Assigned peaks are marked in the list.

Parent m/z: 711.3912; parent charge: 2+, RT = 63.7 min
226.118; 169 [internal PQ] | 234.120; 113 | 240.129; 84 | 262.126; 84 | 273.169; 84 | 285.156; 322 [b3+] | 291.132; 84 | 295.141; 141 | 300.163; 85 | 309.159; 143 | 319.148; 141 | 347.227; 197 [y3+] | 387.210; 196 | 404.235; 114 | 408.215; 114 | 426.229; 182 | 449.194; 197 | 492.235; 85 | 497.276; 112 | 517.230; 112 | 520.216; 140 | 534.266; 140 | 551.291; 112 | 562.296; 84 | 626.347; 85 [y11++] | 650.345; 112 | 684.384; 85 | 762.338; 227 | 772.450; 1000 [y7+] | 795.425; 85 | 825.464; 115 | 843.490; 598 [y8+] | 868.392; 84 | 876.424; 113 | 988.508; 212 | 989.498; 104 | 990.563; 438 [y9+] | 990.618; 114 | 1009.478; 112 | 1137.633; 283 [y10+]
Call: LGNFFAPQTVSIK [0.99]
Chemical formula: C67H104N16O18 | Calculated monoisotopic mass: 1420.7715 Da | Precursor mass error: -2.5 ppm | Cleavages seen: 6 of 12 | Order not fixed by the main ion series: L1-G2, P7-V10, S11-K13

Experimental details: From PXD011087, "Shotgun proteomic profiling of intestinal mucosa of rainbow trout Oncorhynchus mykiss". Organism(s): Oncorhynchus mykiss. The sample: material: posterior intestinal mucosa; treatment: mock exposure (sterile tryptic soya broth); time: 3 days post exposure; extract: FASP tryptic digest. The sample was digested using trypsin. For these measurements the instrument was TripleTOF 5600.